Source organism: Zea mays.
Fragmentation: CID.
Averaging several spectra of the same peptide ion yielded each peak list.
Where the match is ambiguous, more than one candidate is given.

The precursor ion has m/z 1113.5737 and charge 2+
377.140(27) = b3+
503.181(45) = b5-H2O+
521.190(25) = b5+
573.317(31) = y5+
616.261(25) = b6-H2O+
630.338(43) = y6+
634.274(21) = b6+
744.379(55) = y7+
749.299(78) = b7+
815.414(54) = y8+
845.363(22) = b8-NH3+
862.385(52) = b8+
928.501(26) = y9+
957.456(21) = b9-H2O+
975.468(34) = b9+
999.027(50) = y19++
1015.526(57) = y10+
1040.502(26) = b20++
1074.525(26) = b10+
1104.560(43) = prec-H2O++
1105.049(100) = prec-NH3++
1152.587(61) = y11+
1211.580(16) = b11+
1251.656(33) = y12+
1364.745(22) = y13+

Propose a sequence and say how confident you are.
NDFGSIDILVHSLANGPEVTK
ID confidence: confident
Runners-up: none found

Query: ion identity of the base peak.
The peak at m/z 1105.049 is the ion prec-NH3++, which here means the whole peptide after loss of ammonia.